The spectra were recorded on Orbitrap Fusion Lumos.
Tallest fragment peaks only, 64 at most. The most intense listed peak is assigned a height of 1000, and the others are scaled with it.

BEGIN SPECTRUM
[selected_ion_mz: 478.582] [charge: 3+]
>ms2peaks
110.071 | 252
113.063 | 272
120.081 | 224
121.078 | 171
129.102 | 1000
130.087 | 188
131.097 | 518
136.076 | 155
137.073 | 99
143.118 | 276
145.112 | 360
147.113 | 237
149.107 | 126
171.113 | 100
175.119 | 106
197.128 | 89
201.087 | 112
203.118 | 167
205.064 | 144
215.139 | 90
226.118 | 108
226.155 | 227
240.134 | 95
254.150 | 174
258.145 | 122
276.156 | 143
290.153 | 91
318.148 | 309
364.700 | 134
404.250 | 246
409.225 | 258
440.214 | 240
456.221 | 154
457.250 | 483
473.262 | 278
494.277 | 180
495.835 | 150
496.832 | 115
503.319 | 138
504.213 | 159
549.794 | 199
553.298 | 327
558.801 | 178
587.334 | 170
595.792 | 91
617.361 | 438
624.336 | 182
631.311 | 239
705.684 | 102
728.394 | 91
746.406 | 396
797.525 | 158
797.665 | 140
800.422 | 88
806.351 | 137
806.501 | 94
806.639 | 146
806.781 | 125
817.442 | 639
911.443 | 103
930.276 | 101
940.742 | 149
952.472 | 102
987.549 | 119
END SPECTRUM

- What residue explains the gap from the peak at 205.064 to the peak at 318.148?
  The step is 113.084; leucine or isoleucine (L/I) has residue mass 113.084 and matches it.

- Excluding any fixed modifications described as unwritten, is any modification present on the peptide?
  Yes. Mods: oxidation on M1.

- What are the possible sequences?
  M[Oxidation]GIEGIAENVKEK
Certainty: 0.99

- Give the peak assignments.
  129.102: y(1)-H2O; 130.087: y(1)-NH3; 147.113: y(1); 205.064: b(2); 254.150: b(3)-CH4SO; 258.145: y(2)-H2O; 276.156: y(2); 290.153: a(3); 318.148: b(3); 364.700: y(6)-H2O++; 404.250: y(3); 409.225: y(7)++; 440.214: b(5)-CH4SO; 457.250: y(8)-NH3++; 494.277: y(9)++; 503.319: y(4); 504.213: b(5); 549.794: y(10)-H2O++; 553.298: b(6)-CH4SO; 558.801: y(10)++; 617.361: y(5); 624.336: b(7)-CH4SO; 728.394: y(6)-H2O; 746.406: y(6); 800.422: y(7)-NH3; 817.442: y(7); 987.549: y(9)

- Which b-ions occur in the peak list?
  b2, b3 and b5.

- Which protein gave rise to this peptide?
  Glutamate decarboxylase 2 (GAD2, Q42472), residues 454 to 466.

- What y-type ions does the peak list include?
  y1, y2, y3, y4, y5, y6, y7, y9 and y10.

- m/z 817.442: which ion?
  The ion at m/z 817.442 is y(7), corresponding to the last 7 residues (AENVKEK), charge 1+.